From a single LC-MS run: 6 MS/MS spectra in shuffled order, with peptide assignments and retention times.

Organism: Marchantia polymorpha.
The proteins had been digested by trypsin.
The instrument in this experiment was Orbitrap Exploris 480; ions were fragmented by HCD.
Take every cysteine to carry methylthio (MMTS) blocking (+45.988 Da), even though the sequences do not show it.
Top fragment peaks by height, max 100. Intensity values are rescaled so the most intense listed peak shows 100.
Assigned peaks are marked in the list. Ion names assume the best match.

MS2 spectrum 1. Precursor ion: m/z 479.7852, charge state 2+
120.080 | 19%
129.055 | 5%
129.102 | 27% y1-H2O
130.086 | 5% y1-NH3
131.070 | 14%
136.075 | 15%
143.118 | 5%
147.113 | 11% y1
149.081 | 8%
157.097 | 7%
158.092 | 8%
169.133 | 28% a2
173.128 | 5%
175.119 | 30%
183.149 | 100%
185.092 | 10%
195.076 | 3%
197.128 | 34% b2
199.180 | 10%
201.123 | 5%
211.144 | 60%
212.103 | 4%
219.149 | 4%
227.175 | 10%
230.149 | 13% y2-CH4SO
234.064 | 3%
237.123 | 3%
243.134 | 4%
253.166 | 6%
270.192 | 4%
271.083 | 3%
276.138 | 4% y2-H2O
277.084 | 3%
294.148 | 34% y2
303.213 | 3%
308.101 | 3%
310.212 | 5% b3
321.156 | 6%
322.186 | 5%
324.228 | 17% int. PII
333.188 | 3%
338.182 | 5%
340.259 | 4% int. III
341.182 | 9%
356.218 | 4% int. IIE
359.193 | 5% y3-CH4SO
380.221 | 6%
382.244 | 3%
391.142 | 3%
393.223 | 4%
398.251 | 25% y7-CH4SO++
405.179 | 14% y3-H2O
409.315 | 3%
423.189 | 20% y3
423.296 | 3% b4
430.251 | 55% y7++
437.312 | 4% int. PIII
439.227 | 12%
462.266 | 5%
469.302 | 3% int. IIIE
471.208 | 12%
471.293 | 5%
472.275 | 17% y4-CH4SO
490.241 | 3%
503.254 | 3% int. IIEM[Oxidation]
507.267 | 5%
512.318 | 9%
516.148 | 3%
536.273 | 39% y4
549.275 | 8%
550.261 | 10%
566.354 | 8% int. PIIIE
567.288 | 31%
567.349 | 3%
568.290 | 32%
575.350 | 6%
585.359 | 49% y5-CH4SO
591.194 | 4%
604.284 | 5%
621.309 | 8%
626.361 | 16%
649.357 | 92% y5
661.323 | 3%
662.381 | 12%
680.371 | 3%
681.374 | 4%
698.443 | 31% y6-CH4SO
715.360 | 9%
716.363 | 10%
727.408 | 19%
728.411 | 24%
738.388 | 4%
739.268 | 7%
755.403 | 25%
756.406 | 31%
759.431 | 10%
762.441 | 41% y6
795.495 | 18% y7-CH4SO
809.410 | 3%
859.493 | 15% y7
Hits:
1. VPIIIEM[Oxidation]K	firm
Probably mixed in: KGLTAEDVNNAFR/3 at m/z 478.91, with y1 at 175.119, y2 at 322.186, y3 at 393.223, b5 at 471.293, y4 at 507.267, y5 at 621.309, b7 at 715.360
Elution time: 59.0 minutes

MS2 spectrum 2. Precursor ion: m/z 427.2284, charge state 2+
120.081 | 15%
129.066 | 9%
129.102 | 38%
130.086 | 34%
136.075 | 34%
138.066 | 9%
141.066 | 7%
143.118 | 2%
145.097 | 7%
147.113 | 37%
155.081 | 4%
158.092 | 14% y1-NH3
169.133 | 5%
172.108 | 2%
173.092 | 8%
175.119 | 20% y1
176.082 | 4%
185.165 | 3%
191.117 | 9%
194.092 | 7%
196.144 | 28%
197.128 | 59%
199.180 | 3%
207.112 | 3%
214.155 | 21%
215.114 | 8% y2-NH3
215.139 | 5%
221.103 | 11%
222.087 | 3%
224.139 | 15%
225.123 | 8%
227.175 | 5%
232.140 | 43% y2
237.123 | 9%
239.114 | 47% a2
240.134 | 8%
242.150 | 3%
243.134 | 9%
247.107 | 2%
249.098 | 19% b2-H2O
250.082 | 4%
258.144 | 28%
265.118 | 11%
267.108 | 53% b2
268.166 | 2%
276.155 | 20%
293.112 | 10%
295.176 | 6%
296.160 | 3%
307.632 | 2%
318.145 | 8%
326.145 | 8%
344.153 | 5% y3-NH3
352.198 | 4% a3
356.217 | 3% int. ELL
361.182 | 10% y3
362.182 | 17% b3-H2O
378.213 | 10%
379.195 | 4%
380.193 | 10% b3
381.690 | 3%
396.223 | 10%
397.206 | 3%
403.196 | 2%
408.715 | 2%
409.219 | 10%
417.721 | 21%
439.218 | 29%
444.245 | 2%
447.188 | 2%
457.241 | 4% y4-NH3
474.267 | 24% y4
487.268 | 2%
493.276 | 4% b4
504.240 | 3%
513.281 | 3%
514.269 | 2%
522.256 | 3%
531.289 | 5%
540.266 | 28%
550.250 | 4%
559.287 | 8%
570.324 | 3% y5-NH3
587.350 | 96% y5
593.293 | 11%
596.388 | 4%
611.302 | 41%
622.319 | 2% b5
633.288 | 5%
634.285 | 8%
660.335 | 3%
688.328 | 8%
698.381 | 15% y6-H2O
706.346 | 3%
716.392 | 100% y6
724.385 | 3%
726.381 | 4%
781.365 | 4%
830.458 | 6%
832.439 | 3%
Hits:
1. HELLEGR	firm
Elution time: 27.8 minutes

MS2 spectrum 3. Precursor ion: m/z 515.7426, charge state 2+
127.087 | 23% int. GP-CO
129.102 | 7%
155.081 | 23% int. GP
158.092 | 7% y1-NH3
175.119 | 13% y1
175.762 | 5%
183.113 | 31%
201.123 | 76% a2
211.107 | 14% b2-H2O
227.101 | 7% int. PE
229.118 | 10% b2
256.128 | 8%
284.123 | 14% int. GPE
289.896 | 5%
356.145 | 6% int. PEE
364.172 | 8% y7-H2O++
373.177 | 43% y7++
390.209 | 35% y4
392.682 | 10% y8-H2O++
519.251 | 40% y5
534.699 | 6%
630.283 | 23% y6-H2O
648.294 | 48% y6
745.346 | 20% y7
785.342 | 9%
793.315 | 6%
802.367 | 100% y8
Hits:
1. EVGPEESGAR	firm
Elution time: 23.3 minutes

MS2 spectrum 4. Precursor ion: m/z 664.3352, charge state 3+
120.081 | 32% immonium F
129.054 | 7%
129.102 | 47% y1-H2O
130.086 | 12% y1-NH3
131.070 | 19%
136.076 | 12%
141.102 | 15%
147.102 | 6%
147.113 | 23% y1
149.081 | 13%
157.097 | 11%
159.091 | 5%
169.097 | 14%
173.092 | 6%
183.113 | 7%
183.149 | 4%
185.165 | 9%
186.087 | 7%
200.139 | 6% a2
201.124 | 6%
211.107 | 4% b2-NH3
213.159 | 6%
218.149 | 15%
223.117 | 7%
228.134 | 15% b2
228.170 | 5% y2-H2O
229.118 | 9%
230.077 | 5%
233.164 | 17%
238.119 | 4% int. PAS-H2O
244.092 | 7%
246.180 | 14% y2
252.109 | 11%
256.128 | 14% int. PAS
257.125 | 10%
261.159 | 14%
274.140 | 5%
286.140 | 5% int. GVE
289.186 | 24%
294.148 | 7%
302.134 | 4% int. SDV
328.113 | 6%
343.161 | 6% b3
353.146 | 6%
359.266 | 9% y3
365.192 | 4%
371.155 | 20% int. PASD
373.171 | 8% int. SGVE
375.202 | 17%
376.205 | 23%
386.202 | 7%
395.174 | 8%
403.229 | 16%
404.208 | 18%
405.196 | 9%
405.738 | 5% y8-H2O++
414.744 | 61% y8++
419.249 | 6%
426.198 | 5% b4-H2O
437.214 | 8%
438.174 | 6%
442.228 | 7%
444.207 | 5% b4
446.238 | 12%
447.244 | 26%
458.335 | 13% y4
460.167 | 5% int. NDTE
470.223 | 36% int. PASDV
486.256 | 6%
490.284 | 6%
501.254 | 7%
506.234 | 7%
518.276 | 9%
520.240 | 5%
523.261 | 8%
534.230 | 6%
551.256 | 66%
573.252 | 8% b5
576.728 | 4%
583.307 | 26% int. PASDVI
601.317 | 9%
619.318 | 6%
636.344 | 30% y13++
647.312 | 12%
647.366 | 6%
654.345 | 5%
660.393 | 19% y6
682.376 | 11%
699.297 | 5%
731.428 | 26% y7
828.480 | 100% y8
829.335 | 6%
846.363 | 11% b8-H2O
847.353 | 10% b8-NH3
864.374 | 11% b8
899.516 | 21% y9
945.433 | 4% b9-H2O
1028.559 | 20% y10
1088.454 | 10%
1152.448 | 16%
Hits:
1. LNDTEFSGVEAPASDVIVK	firm
Elution time: 86.6 minutes

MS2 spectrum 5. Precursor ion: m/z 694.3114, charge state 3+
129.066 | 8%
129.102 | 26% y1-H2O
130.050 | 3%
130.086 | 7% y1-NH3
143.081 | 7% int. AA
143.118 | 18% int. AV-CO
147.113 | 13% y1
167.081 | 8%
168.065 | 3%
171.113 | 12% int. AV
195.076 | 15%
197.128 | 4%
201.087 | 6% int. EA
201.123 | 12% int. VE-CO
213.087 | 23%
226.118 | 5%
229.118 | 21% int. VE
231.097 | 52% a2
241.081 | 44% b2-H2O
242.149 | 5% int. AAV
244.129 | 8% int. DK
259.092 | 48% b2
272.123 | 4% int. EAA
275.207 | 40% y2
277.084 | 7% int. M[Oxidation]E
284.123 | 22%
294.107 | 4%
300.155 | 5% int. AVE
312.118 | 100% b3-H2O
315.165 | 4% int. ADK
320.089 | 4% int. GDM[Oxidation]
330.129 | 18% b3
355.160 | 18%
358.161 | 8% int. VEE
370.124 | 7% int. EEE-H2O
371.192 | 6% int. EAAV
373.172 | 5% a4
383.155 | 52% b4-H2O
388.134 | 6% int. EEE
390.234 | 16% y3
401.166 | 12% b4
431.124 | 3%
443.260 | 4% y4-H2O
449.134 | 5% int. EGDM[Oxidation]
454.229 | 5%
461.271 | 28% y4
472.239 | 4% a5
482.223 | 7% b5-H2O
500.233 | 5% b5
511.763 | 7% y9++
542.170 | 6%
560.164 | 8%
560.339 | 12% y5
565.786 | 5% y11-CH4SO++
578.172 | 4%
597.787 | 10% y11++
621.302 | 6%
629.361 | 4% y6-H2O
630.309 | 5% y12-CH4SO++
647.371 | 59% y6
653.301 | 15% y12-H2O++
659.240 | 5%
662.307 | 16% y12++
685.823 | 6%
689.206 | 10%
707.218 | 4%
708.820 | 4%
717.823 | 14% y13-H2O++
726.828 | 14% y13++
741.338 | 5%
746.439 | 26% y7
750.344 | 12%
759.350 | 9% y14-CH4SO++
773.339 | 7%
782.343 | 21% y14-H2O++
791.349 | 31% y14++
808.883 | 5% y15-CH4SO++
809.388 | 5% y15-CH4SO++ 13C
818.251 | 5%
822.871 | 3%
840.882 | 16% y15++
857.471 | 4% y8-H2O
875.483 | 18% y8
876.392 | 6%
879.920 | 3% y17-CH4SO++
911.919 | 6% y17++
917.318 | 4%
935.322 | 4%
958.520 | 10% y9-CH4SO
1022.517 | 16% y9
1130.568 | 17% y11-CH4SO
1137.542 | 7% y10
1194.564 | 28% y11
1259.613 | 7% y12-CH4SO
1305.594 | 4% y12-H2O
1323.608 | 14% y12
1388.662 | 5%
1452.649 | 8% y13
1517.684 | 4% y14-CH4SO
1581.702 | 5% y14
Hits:
1. EEAAVEEEGDM[Oxidation]EVSVADKK	firm
Elution time: 47.3 minutes

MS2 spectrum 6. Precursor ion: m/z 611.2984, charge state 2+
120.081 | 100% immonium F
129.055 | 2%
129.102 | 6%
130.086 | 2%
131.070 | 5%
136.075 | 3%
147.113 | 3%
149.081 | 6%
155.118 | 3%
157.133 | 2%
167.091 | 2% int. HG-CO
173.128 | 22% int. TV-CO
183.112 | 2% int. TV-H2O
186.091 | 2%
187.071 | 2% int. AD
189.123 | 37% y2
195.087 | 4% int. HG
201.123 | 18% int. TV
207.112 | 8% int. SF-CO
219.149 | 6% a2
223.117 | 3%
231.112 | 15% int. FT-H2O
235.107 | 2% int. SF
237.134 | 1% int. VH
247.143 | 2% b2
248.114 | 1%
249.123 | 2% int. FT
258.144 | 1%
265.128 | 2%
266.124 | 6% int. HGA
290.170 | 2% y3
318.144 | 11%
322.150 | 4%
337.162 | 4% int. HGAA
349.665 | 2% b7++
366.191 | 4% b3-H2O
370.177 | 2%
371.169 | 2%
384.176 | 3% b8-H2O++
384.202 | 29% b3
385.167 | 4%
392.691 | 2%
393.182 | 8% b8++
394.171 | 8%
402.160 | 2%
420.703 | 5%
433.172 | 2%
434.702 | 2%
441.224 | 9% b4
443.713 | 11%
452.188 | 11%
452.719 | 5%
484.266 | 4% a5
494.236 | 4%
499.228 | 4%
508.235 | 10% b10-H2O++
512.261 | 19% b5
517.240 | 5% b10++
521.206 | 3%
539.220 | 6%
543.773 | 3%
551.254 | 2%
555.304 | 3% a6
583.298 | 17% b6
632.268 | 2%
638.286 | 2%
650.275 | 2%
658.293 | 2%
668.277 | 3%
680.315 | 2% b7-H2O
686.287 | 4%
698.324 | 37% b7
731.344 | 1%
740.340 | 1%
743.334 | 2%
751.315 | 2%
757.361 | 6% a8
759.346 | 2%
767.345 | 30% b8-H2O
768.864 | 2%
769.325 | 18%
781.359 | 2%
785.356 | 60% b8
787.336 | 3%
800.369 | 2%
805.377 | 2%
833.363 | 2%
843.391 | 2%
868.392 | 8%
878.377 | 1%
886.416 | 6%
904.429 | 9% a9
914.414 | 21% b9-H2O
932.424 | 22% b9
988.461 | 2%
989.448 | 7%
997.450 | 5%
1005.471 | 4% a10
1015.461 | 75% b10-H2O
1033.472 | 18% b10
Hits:
1. FVHGAADSFTVA	firm
Elution time: 66.5 minutes